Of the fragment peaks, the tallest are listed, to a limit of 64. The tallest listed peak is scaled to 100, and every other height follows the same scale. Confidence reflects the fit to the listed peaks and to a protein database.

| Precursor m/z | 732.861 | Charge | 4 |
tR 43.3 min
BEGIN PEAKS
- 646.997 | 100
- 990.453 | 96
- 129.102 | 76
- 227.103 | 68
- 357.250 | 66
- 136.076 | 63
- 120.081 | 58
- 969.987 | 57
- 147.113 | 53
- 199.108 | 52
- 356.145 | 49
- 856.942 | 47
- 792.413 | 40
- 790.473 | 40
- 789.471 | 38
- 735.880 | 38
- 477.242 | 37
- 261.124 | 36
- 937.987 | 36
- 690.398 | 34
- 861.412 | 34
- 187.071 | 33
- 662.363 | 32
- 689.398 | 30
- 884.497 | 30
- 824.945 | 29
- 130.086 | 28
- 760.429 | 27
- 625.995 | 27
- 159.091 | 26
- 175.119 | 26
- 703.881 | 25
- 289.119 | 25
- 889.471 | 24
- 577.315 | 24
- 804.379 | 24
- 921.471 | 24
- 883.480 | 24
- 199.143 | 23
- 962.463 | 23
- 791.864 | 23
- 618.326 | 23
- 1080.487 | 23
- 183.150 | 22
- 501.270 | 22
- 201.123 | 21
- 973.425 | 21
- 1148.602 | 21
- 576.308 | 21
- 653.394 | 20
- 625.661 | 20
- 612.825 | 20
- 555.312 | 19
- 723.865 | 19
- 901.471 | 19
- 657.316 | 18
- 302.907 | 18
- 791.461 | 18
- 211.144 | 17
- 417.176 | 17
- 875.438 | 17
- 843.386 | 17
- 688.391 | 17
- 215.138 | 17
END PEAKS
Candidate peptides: {"KLNFN(+0.98)GEGEPEELM(+15.99)VDNWRPAQPLK": 0.85, "KLN(+0.98)FNGEGEPEELM(+15.99)VDNWRPAQPLK": 0.10}
Localization is not certain.
Mods: deamidation on N5 and oxidation on M14
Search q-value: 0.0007
Order taken from the database: K1-N5, G6-E7, N17-R19, P20-Q22, P23-L24
Fragment ions (top candidate):
147.113  y1
357.250  y3
653.394  y6
555.312  y9²⁺
612.825  y10²⁺
662.363  y11²⁺
735.880  y12²⁺
792.413  y13²⁺
856.942  y14²⁺
921.471  y15²⁺
969.987  y16²⁺
646.997  y16³⁺
618.326  b5
804.379  b7
861.412  b8
990.453  b9
129.102  y1-H2O
130.086  y1-NH3
703.881  y12-CH4SO²⁺
824.945  y14-CH4SO²⁺
889.471  y15-CH4SO²⁺
937.987  y16-CH4SO²⁺
973.425  b9-NH3
962.463  a9
183.150  int(PL-CO)
187.071  int(GE)
199.108  int(EP-CO)
211.144  int(PL)
227.103  int(EP)
356.145  int(EPE)
120.081  F immonium
159.091  W immonium

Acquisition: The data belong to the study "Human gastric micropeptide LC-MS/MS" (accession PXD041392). organism=Homo sapiens. Sample conditions: extract: 3-10 kDa ultrafiltration fraction. The digest was prepared with trypsin. Spectra were acquired by HCD fragmentation; the instrument was Orbitrap Fusion Lumos.